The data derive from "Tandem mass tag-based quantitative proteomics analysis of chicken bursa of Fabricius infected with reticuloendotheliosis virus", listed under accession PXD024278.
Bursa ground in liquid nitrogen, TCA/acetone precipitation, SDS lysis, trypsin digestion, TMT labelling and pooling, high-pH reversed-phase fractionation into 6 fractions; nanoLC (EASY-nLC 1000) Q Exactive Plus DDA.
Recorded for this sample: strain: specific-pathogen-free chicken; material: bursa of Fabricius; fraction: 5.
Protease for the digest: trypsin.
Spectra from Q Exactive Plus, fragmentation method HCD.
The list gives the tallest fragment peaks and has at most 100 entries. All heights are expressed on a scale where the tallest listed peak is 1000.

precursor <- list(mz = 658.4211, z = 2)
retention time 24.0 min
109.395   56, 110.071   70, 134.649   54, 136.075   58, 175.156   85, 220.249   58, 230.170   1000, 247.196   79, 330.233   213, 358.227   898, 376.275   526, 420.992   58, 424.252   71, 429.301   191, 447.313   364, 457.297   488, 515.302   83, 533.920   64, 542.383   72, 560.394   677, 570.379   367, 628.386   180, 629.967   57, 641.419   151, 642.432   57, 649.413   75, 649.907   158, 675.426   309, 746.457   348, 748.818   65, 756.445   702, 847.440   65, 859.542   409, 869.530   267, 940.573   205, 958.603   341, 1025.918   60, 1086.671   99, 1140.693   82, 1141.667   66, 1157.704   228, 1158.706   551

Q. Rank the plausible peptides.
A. [+229.1629]-QVLADIAK[+229.1629]
Reliability: 99%

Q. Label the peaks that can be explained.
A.
230.170 → tag ion
330.233 → a1
358.227 → b1
376.275 → y1
429.301 → a2
447.313 → y2
457.297 → b2
542.383 → a3
560.394 → y3
570.379 → b3
641.419 → b4
649.413 → precursor-H2O²⁺
649.907 → precursor-NH3²⁺
675.426 → y4
746.457 → y5
756.445 → b5
859.542 → y6
869.530 → b6
940.573 → b7
958.603 → y7

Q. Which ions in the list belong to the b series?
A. b1, b2, b3, b4, b5, b6 and b7.

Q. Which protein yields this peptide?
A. La-related protein 7 (LARP7, A0A8V0XBH7), residues 87 to 94; number of other genes with the same peptide: 1.

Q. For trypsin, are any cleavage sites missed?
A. No site was missed.